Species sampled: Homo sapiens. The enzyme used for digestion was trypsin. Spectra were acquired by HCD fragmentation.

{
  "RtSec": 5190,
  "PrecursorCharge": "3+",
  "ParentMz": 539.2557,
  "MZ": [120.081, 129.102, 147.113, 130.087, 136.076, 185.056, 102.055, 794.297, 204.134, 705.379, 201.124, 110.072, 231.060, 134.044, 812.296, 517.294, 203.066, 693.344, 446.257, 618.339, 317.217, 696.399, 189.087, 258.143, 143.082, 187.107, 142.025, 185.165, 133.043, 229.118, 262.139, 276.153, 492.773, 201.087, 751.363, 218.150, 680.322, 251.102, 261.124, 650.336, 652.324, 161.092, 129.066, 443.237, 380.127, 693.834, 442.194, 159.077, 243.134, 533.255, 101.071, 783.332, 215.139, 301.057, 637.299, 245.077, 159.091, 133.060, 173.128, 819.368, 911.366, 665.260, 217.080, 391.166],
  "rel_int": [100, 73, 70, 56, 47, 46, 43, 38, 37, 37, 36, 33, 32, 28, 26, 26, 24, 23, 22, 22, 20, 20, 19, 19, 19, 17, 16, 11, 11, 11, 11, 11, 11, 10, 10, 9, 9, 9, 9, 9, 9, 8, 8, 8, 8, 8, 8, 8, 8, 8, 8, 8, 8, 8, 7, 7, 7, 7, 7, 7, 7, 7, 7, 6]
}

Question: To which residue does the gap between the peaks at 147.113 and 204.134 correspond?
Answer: The gap comes to 57.021. The residue that fits is glycine (G), residue mass 57.021.

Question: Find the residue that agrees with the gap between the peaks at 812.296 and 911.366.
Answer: Subtraction gives 99.070, which matches the residue mass of valine (V) (99.068).

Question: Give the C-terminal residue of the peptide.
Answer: Residue: lysine (K).

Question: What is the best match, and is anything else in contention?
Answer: DN[+0.9840]DIHSEVSTAELGK
Confidence in the match: confident, 99%

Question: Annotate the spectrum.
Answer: y1 +K = 147.113 | y2 +G = 204.134 | y3 +L = 317.217 | y4 +E = 446.257 | y5 +A = 517.294 | y6 +T = 618.339 | y7 +S = 705.379 | y13++ = 693.344 | b2 +DN[+0.9840] = 231.060 | b7 = 812.296 | b8 +V = 911.366 | y1-H2O = 129.102 | y1-NH3 = 130.087 | y2-NH3 = 187.107 | b6-H2O = 665.260 | b7-H2O = 794.297 | a2 = 203.066 | precursor-H2O+++ = 533.255 | Imm-E = 102.055 | Imm-H = 110.072

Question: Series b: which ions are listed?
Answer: b2, b7 and b8.

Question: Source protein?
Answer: FYVE, RhoGEF and PH domain-containing protein 4 (FGD4, Q96M96), residues 537 to 551.